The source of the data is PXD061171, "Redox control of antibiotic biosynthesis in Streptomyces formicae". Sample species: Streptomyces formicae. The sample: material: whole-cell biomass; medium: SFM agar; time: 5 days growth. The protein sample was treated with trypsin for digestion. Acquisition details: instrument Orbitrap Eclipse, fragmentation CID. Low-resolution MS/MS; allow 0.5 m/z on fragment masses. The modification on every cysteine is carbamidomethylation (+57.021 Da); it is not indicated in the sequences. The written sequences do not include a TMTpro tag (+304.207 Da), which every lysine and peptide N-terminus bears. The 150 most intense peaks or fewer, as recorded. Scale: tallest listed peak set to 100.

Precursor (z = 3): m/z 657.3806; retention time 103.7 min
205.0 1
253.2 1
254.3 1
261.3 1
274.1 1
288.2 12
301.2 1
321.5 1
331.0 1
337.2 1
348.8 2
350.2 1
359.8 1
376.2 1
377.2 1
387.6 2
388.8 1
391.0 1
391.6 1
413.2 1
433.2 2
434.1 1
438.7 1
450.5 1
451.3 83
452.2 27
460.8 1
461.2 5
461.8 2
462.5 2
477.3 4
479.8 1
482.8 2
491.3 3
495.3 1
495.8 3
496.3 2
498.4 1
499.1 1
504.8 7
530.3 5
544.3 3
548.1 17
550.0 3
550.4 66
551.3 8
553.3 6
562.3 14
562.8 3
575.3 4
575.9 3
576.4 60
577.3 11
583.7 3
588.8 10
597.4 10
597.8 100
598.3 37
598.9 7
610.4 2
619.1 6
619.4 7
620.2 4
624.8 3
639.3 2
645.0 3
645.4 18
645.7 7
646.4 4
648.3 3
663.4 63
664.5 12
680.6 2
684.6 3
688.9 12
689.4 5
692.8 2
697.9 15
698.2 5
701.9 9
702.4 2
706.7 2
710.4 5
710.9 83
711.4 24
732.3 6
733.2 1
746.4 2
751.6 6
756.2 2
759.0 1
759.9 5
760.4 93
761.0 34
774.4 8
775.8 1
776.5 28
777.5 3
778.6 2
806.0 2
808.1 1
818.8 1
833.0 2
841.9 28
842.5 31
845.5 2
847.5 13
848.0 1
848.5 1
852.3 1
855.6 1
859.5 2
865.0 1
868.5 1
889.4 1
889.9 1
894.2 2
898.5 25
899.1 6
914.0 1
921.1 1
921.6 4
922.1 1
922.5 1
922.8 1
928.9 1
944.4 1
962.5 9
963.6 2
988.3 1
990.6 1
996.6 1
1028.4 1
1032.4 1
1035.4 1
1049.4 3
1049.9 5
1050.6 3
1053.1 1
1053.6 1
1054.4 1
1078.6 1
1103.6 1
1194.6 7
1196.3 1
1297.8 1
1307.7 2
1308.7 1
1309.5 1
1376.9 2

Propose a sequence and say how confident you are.
ATVPTFSDAILVYLR [secure, 99%]

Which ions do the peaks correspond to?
{"597.8": "b9 2+", "760.4": "b12 2+", "710.9": "b11 2+", "451.3": "y3", "550.4": "y4", "663.4": "y5", "576.4": "b3", "776.5": "y6", "841.9": "b13 2+", "452.2": "y3 M+1", "898.5": "b14 2+", "645.4": "y5-H2O or b10-H2O 2+", "697.9": "y12 2+", "562.3": "b8 2+", "847.5": "y7", "688.9": "y12-H2O 2+", "288.2": "y2", "664.5": "y5 M+1", "577.3": "b3 M+1", "588.8": "b9-H2O 2+", "701.9": "b11-H2O 2+", "962.5": "y8", "774.4": "b5", "551.3": "y4 M+1", "1194.6": "b9", "504.8": "b7 2+", "553.3": "b8-H2O 2+", "921.6": "b6", "477.3": "b2", "777.5": "y6 M+1", "495.8": "b7-H2O 2+", "1307.7": "b10", "963.6": "y8 M+1", "746.4": "a5", "1308.7": "b10 M+1"}

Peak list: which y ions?
y2, y3, y4, y5, y6, y7, y8 and y12.

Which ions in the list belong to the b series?
b2, b3, b5, b6, b7, b8, b9, b10, b11, b12, b13 and b14.